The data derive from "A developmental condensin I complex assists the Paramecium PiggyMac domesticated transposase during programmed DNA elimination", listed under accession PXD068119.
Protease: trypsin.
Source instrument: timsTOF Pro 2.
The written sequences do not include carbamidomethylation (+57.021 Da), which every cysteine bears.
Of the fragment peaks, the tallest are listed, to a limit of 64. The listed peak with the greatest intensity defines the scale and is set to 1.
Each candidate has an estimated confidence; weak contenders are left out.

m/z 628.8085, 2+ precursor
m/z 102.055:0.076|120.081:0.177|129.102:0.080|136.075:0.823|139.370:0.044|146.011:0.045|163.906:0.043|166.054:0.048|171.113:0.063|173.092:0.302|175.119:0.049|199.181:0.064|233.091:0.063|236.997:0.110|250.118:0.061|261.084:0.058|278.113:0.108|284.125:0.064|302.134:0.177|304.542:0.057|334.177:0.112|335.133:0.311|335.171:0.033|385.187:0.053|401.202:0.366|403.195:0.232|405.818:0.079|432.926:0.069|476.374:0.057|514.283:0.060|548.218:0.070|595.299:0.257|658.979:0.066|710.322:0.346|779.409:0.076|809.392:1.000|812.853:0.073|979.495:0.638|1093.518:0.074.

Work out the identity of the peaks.
F immonium: 120.081
Y immonium: 136.075
int GI: 171.113
y1: 175.119
a2: 250.118
b2-17: 261.084
b2: 278.113
b3: 335.133
y4: 595.299
y5: 710.322
y6: 809.392
y8: 979.495

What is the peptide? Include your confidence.
  YNGIVDCFIR (confidence 0.99)

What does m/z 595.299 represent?
That peak, m/z 595.299, is y4: the last 4 residues (CFIR), charge 1+.

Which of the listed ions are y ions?
y1, y4, y5, y6 and y8.

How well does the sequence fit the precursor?
That is an error of +0.4 ppm, since the calculated m/z is 628.8082.

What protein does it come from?
ADP,ATP carrier protein (GSPATT00032993001, A0BX73), residues 267 to 276 (shared; other genes: 3).